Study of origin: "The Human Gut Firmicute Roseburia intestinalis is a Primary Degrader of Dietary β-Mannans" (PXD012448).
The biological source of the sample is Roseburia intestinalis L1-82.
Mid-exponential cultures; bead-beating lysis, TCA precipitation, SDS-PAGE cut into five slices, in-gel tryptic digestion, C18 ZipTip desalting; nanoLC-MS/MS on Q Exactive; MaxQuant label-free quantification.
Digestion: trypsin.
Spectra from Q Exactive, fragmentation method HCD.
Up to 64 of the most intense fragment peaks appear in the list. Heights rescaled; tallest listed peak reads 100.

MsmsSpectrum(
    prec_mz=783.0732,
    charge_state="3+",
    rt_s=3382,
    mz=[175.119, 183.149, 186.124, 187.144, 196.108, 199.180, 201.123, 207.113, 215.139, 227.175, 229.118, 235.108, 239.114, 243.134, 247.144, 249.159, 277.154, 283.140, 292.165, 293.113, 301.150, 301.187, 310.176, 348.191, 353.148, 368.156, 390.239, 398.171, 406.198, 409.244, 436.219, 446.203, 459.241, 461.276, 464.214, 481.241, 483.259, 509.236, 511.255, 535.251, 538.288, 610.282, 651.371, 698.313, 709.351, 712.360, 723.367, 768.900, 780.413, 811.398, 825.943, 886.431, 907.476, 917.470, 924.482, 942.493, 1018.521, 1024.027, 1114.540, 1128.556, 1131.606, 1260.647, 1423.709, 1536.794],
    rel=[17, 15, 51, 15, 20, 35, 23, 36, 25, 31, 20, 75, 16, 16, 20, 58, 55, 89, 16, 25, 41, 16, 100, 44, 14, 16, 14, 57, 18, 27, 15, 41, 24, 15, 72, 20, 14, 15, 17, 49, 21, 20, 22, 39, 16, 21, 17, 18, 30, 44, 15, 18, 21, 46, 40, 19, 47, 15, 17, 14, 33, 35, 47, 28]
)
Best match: DGKYAYILYELTHEIEVYK (99%)
Mods: none; Formula: C111H163N23O33; Calculated monoisotopic mass: 2346.1784 Da; Precursor mass error: +8.3 ppm; Matched intensity: 87%; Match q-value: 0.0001
Fragment matches: y2 at 310.176, y3 at 409.244, y4 at 538.288, y5 at 651.371, y6 at 780.413, y7 at 917.470, y7²⁺ at 459.241, y8 at 1018.521, y9 at 1131.606, y10 at 1260.647, y11 at 1423.709, y11²⁺ at 712.360, y12 at 1536.794, y12²⁺ at 768.900, y15²⁺ at 942.493, y16²⁺ at 1024.027, b3 at 301.150, b4 at 464.214, b5 at 535.251, b6 at 698.313, b7 at 811.398, b8 at 924.482, y2-H2O at 292.165, b3-H2O at 283.140, b4-H2O at 446.203, a4 at 436.219, int(GK) at 186.124, int(LT-CO) at 187.144, int(IL-CO) at 199.180, int(EV-CO) at 201.123, int(YA-CO) at 207.113, int(LT) at 215.139, int(IL) at 227.175, int(EV) at 229.118, int(YA) at 235.108, int(TH) at 239.114, int(EL) at 243.134, int(YI-CO) at 249.159, int(YI) at 277.154, int(YE) at 293.113, int(AYI) at 348.191, int(THE) at 368.156, int(YIL) at 390.239, int(YAY) at 398.171, int(LYE) at 406.198, int(AYIL) at 461.276, int(ELTH) at 481.241, int(HEIE) at 509.236, int(YAYI) at 511.255